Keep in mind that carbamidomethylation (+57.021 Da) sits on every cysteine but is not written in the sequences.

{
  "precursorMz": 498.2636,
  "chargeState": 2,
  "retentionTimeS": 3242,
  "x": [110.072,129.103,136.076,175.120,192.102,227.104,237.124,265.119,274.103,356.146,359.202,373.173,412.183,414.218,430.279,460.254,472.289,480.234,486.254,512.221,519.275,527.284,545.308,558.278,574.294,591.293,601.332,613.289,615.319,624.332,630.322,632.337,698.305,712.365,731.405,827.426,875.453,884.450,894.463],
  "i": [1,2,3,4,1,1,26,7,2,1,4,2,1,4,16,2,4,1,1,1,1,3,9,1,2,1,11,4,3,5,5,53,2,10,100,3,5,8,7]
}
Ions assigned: 136.076 immonium Y, 175.120 y1, 237.124 a2, 265.119 b2, 274.103 int(SDA), 373.173 int(VSDA), 430.279 y4, 545.308 y5, 632.337 y6, 731.405 y7, 894.463 y8
Best match: TYVSDAIAR (very high)
Chemical formula: C43H70N12O15 | Calculated mass: 994.5084 Da | Mass error: +4.3 ppm | Protein: Putative transmembrane protein (BN1205_038120, B9Q0J5) | Neutral mass: 994.513 Da

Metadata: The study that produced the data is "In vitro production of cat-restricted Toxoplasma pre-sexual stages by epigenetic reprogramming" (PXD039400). The study covers Homo sapiens and Toxoplasma gondii RH. Experimental condition: strain: RH AP2XII-1 mAID / AP2XI-2 mAID; material: infected human foreskin fibroblast cells; genotype: AP2XII-1 and AP2XI-2 conditional double knockdown (auxin-inducible degron); treatment: indole-3-acetic acid (AP2 depletion); time: 48 h; medium: DMEM with 10% fetal bovine serum. Digestion enzyme: trypsin. Mass spectrometer: Q Exactive HF.